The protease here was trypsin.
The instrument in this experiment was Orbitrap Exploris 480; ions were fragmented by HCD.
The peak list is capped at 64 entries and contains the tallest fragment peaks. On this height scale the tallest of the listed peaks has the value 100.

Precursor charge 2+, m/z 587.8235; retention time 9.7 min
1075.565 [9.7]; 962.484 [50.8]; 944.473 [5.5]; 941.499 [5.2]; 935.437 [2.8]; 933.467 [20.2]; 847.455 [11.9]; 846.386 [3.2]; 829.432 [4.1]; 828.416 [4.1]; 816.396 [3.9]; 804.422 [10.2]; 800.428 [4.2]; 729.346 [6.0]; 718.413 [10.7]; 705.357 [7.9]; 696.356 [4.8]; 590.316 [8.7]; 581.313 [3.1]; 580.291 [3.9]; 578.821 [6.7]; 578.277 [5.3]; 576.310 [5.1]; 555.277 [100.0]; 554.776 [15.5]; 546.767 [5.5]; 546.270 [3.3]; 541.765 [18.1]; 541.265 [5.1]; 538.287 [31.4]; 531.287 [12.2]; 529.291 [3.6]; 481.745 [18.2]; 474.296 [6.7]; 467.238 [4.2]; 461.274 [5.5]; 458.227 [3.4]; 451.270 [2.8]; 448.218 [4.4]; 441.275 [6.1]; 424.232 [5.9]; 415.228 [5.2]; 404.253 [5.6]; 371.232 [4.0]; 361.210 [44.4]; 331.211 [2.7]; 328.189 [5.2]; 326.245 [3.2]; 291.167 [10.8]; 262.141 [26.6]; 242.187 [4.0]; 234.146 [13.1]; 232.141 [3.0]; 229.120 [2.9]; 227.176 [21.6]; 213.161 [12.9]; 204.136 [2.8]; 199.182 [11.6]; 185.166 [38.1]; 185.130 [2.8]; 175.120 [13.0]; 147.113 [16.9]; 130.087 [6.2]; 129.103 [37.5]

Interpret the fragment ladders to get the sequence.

A neutral mass of 1173.632 Da follows from the precursor at m/z 587.8235 with charge 2+.

y series (read from the C-terminus; start 19.018, water plus a proton):
y1 147.113: +128.095 = K
y2 234.146: +87.033 = S
y4 461.274: +227.128 = a gap that may be A + R, or L/I + N, or Q + V (this step gives no order)
y5 590.316: +129.042 = E
y6 718.413: +128.097 = K
y7 847.455: +129.042 = E
y8 962.484: +115.029 = D
y9 1075.565: +113.081 = L/I
Last y ion to whole peptide (MH+): 99.07 = V

Here is the b series, read from the N-terminus and starting from a proton (1.007):
b2 213.161: +212.154 = a gap that may be L/I + V (this step gives no order)
b3 328.189: +115.028 = D
b 828.416: +500.227 = unidentified residues
b 941.499: +113.083 = L/I
Between the last b ion and the whole peptide (MH+ - H2O): 215.13 = a gap that may be K + S (this step gives no order)

Between the cleavages of b 828.416 and y 461.274, by the precursor mass: 114.04 = N

Matched to VLDEKENISK, 1173.624 Da calc. Caveat: nothing in these steps tells L from I.

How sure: almost certain
Fragment ions: 147.11 [y1], 234.15 [y2], 461.27 [y4], 590.32 [y5], 718.41 [y6], 847.46 [y7], 424.23 [y7++], 962.48 [y8], 481.75 [y8++], 1075.57 [y9], 538.29 [y9++], 213.16 [b2], 328.19 [b3], 828.42 [b7], 941.50 [b8], 129.10 [y1-H2O], 130.09 [y1-NH3], 415.23 [y7-H2O++], 944.47 [y8-H2O], 696.36 [b6-H2O], 185.17 [a2], 578.82 [precursor-H2O++]